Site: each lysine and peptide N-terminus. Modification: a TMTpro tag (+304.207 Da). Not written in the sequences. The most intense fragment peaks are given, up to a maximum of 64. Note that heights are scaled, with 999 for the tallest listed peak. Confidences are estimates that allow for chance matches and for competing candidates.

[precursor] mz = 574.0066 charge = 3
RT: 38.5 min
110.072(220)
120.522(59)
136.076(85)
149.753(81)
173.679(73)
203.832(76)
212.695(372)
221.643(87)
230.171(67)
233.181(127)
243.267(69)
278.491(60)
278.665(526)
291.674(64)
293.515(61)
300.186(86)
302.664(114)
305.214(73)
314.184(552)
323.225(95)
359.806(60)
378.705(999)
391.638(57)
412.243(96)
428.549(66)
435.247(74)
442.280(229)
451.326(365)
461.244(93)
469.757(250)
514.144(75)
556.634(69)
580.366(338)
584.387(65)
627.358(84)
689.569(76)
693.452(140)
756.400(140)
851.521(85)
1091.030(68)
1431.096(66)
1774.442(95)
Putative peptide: HNAEISALEK
Probability: 99%
Could also be: nothing close
Elemental formula: C63[13C]14H128N16[15N]4O23 | Monoisotopic mass: 1718.9812 Da | Intensity explained: 63% | Species: Mus musculus | Neutral mass: 1718.998 Da | Order not shown by the fragments: S6-A7
Fragment assignments: b4^2 at 378.705 | b3^2 at 314.184 | b2^2 at 278.665 | y1 at 451.326 | y2 at 580.366 | b6-H2O^2 at 469.757 | b1 at 442.280 | immonium H at 110.072 | y3 at 693.452 | b4 at 756.400 | b1^2 at 221.643 | y5 at 851.521 | b3 at 627.358 | b5^2 at 435.247

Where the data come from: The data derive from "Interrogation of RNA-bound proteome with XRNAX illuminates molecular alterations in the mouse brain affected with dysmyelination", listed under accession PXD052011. Sample species: Mus musculus. Sample details: material: whole brain. The sample was digested using trypsin. Measured on Q Exactive HF-X (HCD).